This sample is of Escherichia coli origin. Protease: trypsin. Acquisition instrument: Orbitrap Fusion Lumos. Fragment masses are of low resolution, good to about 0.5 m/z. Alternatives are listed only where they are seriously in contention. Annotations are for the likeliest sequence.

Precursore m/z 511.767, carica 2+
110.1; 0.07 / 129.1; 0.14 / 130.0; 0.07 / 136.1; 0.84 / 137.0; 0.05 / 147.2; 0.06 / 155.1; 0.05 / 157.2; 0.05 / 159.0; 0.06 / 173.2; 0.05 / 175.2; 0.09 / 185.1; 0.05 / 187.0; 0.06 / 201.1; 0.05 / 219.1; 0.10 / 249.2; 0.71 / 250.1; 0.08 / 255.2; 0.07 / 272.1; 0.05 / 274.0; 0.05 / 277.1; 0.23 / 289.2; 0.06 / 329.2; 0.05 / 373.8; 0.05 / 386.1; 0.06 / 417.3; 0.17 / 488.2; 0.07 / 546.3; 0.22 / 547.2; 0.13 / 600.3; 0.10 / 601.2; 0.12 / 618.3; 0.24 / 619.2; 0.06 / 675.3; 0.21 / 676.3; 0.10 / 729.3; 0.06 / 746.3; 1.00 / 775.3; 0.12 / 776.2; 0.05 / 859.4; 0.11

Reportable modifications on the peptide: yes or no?
None.

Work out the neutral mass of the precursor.
1021.519 Da, calculated as (m/z − 1.00728) × 2.

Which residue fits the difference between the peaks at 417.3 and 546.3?
The difference is 129.0, which corresponds to glutamate (E), residue mass 129.0.

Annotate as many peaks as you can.
y1 = 147.2 | y4 = 417.3 | y5 = 546.3 | y6 = 675.3 | y7 = 746.3 | y7++ = 373.8 | b2 = 277.1 | y1-H2O = 129.1 | y7-NH3 = 729.3 | a2 = 249.2 | y8 or b8-NH3 = 859.4 | y6 isotope = 676.3

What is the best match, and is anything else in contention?
YLAEEGGRK
How sure: confident
Not ruled out: none close

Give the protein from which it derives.
Protease 7 (ompT, P58603), residues 50 to 58.

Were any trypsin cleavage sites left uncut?
Uncut after R8; total 1.

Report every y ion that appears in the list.
y1, y4, y5, y6 and y7.

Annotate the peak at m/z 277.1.
The peak at m/z 277.1 is b2: the first 2 residues (YL), charge 1+.